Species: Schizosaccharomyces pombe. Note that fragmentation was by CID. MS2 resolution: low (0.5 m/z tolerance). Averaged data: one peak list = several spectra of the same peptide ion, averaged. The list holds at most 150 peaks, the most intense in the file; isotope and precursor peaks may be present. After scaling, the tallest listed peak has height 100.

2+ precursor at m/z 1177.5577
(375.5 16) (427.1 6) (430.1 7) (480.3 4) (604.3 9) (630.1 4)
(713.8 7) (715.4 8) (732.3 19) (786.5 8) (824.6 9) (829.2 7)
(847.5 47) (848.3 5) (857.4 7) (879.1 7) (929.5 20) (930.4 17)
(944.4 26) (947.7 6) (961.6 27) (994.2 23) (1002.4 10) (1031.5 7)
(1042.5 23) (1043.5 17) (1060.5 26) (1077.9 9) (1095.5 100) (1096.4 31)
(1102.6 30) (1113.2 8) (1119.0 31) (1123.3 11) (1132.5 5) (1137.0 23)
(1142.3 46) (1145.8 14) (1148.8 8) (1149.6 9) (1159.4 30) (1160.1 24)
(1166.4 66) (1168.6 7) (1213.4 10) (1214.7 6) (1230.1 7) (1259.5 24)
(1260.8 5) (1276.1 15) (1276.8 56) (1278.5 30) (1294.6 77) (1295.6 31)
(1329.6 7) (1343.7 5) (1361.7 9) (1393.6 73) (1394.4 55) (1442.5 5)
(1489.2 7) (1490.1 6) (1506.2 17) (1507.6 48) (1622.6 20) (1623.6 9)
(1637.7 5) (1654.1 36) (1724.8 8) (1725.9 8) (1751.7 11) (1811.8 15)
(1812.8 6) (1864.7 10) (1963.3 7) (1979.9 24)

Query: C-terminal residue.
Arginine, R.

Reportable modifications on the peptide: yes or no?
Yes. Modification(s): oxidation on M13.

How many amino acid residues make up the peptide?
It has 20 residues.

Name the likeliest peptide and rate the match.
WNELSAFLVQATM[Oxidation]DQNDSIR, almost certain, 99%

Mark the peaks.
1095.5 = y9 | 1294.6 = y11 | 1393.6 = y12 | 1166.4 = y10 | 1394.4 = y12 M+1 | 1507.6 = b13 | 847.5 = y7 | 1654.1 = y14 | 1295.6 = y11 M+1 | 1096.4 = y9 M+1 | 961.6 = b8 | 944.4 = b8-NH3 | 1060.5 = b9 | 1979.9 = b17 | 1259.5 = b11 | 1042.5 = b9-H2O | 994.2 = y8 | 1622.6 = b14 | 732.3 = y6 | 375.5 = y3 | 1811.8 = y16 | 1864.7 = b16 | 1149.6 = y10-NH3 | 604.3 = y5 | 1623.6 = b14 M+1 | 1724.8 = y15 | 715.4 = y6-NH3 | 1725.9 = y15 M+1 | 430.1 = b3 | 1168.6 = parent-H2O^2 | 1812.8 = y16 M+1 | 1343.7 = b12-NH3 | 630.1 = b5

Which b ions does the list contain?
b3, b5, b8, b9, b11, b13, b14, b16 and b17.

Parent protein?
Probable importin subunit beta-4 (kap123, O60100), residues 121 to 140.

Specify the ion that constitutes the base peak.
The signal at m/z 1095.5 corresponds to y9, namely the last 9 residues (TMDQNDSIR), charge 1+.

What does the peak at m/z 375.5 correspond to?
It is y3 at m/z 375.5: the last 3 residues (SIR), charge 1+.